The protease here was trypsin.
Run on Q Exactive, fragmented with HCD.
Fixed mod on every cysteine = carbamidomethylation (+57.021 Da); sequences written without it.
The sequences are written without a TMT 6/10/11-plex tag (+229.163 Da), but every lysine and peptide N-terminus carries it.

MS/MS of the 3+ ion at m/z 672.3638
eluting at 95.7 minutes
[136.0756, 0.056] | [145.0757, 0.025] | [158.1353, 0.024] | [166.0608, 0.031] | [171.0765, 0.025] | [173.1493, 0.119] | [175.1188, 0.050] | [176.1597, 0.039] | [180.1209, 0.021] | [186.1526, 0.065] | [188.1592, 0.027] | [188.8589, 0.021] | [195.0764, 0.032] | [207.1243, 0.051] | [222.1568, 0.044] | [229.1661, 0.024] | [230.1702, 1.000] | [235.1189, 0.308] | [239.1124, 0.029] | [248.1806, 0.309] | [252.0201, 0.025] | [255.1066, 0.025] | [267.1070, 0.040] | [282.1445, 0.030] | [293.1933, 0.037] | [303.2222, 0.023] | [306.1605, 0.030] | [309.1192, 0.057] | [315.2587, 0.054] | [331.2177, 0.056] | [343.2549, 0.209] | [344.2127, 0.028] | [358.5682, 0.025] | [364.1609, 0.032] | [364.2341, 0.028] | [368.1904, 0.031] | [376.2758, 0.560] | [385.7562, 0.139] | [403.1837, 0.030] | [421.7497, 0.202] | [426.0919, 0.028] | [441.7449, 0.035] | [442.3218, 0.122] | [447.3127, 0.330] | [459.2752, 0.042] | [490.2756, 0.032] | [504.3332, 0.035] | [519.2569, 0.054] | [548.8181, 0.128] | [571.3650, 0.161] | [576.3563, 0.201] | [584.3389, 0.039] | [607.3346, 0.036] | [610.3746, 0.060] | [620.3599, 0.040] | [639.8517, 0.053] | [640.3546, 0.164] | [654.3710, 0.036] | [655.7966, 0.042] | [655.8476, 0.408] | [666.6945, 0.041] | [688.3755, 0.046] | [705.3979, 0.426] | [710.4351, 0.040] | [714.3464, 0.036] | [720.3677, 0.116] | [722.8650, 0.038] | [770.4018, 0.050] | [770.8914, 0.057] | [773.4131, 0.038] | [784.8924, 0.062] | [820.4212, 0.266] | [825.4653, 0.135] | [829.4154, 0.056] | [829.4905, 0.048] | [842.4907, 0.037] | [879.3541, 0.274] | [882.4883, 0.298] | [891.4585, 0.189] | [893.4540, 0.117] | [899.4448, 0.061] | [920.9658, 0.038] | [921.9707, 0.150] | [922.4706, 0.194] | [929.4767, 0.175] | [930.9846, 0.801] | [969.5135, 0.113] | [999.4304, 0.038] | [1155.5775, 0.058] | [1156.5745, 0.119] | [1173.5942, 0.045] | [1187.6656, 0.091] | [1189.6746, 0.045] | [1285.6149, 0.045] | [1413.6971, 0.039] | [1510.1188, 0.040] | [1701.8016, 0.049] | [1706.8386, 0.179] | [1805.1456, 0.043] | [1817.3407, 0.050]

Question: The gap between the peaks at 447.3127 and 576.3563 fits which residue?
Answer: Difference 129.0436, in line with glutamate (E) (residue mass 129.0426).

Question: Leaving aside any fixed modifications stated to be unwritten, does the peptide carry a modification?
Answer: No.

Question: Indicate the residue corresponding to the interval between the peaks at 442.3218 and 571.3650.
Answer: Gap: 129.0432 | Match: glutamate (E) | Residue mass: 129.0426

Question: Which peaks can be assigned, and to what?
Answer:
m/z 230.1702: whole tag
m/z 315.2587: a1
m/z 343.2549: b1
m/z 364.2341: b4++
m/z 376.2758: y1
m/z 421.7497: b5++
m/z 441.7449: b6-NH3++
m/z 442.3218: b2
m/z 447.3127: y2
m/z 490.2756: b7-NH3++
m/z 571.3650: b3
m/z 576.3563: y3
m/z 655.8476: b10++
m/z 666.6945: precursor-NH3+++
m/z 688.3755: y4-NH3
m/z 705.3979: y4
m/z 710.4351: b4-NH3
m/z 714.3464: y11-NH3++
m/z 720.3677: b11++
m/z 722.8650: y11++
m/z 784.8924: b12++
m/z 820.4212: y5
m/z 825.4653: b5-NH3
m/z 842.4907: b5
m/z 882.4883: b6-NH3
m/z 891.4585: y6
m/z 1155.5775: y9-H2O
m/z 1156.5745: y9-NH3
m/z 1173.5942: y9

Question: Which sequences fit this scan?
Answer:
  LVERDGPQADEEAK | 99%

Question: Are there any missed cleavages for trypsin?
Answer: The sequence shows 1: after R4.

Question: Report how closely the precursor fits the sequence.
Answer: Compared with the calculated m/z (672.3652), the error amounts to -2.0 ppm.